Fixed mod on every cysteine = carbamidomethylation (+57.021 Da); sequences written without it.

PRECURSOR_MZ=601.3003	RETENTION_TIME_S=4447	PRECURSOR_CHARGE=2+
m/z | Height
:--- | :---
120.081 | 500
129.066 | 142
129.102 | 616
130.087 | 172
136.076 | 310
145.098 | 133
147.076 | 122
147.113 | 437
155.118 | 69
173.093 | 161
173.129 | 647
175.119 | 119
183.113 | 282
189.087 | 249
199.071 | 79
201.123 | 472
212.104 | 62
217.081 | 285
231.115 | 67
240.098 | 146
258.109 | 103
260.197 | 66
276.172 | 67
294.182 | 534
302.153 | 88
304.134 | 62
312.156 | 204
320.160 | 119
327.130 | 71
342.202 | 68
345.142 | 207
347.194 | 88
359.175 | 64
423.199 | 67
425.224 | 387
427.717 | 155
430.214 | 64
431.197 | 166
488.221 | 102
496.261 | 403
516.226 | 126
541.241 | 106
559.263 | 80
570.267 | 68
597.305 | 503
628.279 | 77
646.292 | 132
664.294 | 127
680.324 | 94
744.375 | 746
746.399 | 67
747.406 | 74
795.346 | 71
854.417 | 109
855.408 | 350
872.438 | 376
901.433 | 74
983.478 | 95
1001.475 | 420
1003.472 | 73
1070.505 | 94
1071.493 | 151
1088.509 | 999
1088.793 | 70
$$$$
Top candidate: ISEQFTAMFK (confident)
PTMs: none
Calculated monoisotopic mass: 1200.5849 Da
Bonds covered: 9 of 9
Fragment assignments: y1 at 147.113, y2 at 294.182, y3 at 425.224, y4 at 496.261, y5 at 597.305, y6 at 744.375, y7 at 872.438, y8 at 1001.475, y9 at 1088.509, b2 at 201.123, y1-H2O at 129.102, y1-NH3 at 130.087, y2-H2O at 276.172, y7-H2O at 854.417, y7-NH3 at 855.408, y7-H2O 2+ at 427.717, y8-H2O at 983.478, y9-H2O at 1070.505, y9-NH3 at 1071.493, b2-H2O at 183.113, b3-H2O at 312.156, a2 at 173.129, int. TA-CO at 145.098, int. TA at 173.093, int. SE-CO at 189.087, int. SE-H2O at 199.071, int. SE at 217.081, int. EQ-H2O at 240.098, int. EQ at 258.109, int. FTA-H2O at 302.153, int. TAM at 304.134, int. FTA at 320.160, int. SEQ-H2O at 327.130, int. SEQ at 345.142, immonium F at 120.081

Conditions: Digest: trypsin. Measured on Q Exactive HF.